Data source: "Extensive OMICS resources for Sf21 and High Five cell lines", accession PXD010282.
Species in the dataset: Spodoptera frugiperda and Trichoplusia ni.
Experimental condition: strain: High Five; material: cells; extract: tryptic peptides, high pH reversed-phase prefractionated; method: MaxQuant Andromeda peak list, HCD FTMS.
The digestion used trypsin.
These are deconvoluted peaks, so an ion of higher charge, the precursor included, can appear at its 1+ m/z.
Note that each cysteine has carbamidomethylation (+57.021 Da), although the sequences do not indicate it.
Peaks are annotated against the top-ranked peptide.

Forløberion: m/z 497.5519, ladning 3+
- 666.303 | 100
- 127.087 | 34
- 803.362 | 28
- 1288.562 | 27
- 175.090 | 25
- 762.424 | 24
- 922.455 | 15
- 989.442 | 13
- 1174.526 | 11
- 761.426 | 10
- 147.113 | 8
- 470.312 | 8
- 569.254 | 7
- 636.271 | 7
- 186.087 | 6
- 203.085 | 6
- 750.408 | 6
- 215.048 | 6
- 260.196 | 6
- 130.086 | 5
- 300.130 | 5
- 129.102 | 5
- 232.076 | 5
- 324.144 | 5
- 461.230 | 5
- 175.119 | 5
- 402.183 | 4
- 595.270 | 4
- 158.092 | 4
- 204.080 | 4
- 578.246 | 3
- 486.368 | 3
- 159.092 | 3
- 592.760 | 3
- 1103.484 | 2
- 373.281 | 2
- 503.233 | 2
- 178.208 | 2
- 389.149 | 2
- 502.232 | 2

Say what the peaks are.
175.119 y1 +R | 569.254 y4 +SCF | 666.303 y5 +P | 803.362 y6 +H | 402.183 y6 2+ | 989.442 y7 +W | 1103.484 y8 +N | 1174.526 y9 +A | 1288.562 y10 +N | 203.085 b2 +AM | 158.092 y1-NH3 | 636.271 y10-NH3 2+ | 175.090 a2 | 186.087 int(NA) | 300.130 int(NAN) | 324.144 int(WH) | 159.092 imm. W

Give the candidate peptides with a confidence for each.
* AMNANWHPSCFR (firm, 99%)

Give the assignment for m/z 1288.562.
The ion y10 gives the peak at m/z 1288.562; it corresponds to the last 10 residues (NANWHPSCFR), charge 1+.

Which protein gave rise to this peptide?
LIM domain-containing protein (LOC118270026, A0A9R0D626, Spodoptera frugiperda), residues 89 to 100 (other genes whose proteins hold it: 2).

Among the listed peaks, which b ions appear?
b2.